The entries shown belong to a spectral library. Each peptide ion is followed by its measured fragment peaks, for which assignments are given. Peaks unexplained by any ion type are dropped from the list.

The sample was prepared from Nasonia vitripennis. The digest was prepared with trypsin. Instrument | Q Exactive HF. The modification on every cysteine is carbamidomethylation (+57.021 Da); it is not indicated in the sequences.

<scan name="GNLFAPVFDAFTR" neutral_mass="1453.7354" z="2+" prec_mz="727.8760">
<mz>120.0807 155.0439 172.0712 175.1193 257.1603 285.1559 475.2667 476.7493 486.2327 494.2702 503.2615 756.3754 855.4416 952.4882 1023.5238 1170.5966</mz>
<intensity>39 3 34 20 9 29 3 8 3 17 5 15 5 100 38 22</intensity>
<label>"imm F" "b2-17" "b2" "y1" "a3" "b3" "a5" "y8^2" "b5-17" "y4" "b5" "y6" "y7" "y8" "y9" "y10"</label>
</scan>
Confidence in the match: near certain, 99%

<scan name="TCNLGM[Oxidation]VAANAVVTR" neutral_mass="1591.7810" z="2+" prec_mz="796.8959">
<mz>133.0428 175.1189 262.0853 276.1666 375.2347 376.1275 489.2070 659.3859 730.4254 801.4593 900.5298 1040.5845 1047.5533 1104.5813 1153.6702 1217.6678 1267.7162 1331.7135</mz>
<intensity>17 48 74 20 26 59 21 20 43 100 55 74 23 77 15 17 16 15</intensity>
<label>"imm C(cam)" "y1" "b2" "y2" "y3" "b3" "b4" "y6" "y7" "y8" "y9" "y11-64" "y10" "y11" "y12-64" "y12" "y13-64" "y13"</label>
</scan>
Confidence in the match: near certain, 99%

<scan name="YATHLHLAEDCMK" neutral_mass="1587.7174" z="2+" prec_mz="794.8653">
<mz>110.0712 129.1020 130.0863 133.0428 136.0751 147.1125 207.1118 235.1064 278.1517 352.1971 438.1815 445.2181 455.2028 473.2119 553.2089 558.3024 568.2861 576.2742 586.2973 627.2903 656.2901 677.8138 682.2502 695.3632 705.3477 713.3352 723.3552 753.2874 808.4490 836.4398 866.3721 907.4746 1003.4307 1036.5094 1116.5134 1151.5476 1311.5710 1442.6250</mz>
<intensity>29 33 18 6 12 28 10 12 19 19 36 21 10 31 21 28 7 11 38 30 17 35 17 17 7 10 23 48 7 23 47 11 100 10 48 21 10 7</intensity>
<label>"imm H" "y1-18" "y1-17" "imm C(cam)" "imm Y" "y1" "a2" "b2" "y2" "internal THL" "y3" "a4" "b4-18" "b4" "y4" "a5" "b5-18" "b10^2" "b5" "y10^2" "b11^2" "y11^2" "y5" "a6" "b6-18" "y12^2" "b6" "y6" "a7" "b7" "y7" "b8" "y8" "b9" "y9" "b10" "b11" "b12"</label>
</scan>
Confidence in the match: near certain, 99%

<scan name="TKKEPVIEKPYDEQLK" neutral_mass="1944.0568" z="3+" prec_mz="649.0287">
<mz>136.0752 147.1126 212.1389 230.1501 242.1839 260.1954 439.2546 446.7257 487.2838 510.7669 517.2913 527.3129 567.3494 631.8357 632.3293 683.4031 729.8928 785.4133 794.4198 795.3921 858.4630 892.4398 925.5388 1020.5210 1149.5735 1262.6620</mz>
<intensity>13 33 15 35 5 11 5 18 15 10 12 9 11 11 23 9 46 14 12 13 57 100 17 12 10 5</intensity>
<label>"imm Y" "y1" "b2-18" "b2" "y2-18" "y2" "internal EPVI" "y7^2" "b4" "y8^2" "y4" "b9^2" "internal PVIEK" "y10^2" "y5" "b6" "y12^2" "y13-18^2" "y13^2" "y6" "y14^2" "y7" "b8" "y8" "y9" "y10"</label>
</scan>
Confidence in the match: near certain, 99%

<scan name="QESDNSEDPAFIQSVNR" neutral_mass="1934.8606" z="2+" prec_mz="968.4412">
<mz>175.1191 230.1128 240.0962 241.0811 258.1069 289.1602 442.1541 475.2647 603.3203 644.2164 716.4091 863.4641 887.2978 888.2822 905.3007 934.5145 959.4372 1031.5637 1146.5831 1220.4762 1275.6168 1362.6489 1678.7509</mz>
<intensity>29 15 5 4 12 9 5 21 30 6 32 17 13 5 5 4 35 100 28 4 13 15 13</intensity>
<label>"y1" "a2" "b2-18" "b2-17" "b2" "y2" "b4-18" "y4" "y5" "b6-17" "y6" "y7" "b8-18" "b8-17" "b8" "y8" "p-18^2" "y9" "y10" "b11" "y11" "y12" "y15"</label>
</scan>
Confidence in the match: near certain, 99%

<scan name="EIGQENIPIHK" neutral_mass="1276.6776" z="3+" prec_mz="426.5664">
<mz>101.0711 102.0553 110.0714 129.1020 130.0865 147.1125 215.1385 225.1224 247.6578 266.1594 284.1709 299.1710 315.1299 348.2007 397.2531 410.2018 429.1708 476.2969 494.3074 509.7677 518.2822 539.2429 607.3922 721.4347 832.4696 850.4765</mz>
<intensity>3 9 100 40 11 22 40 17 10 19 41 11 8 12 6 6 8 10 96 9 10 3 9 12 6 17</intensity>
<label>"imm Q" "a1" "imm H" "y1-18" "y1-17" "y1" "a2" "b2-18" "y4^2" "y2-18" "y2" "internal IGQ" "internal GQE" "internal PIH" "y3" "b4-18" "internal GQEN" "y4-18" "y4" "y9-17^2" "y9^2" "b5-18" "y5" "y6" "y7-18" "y7"</label>
</scan>
Confidence in the match: near certain, 99%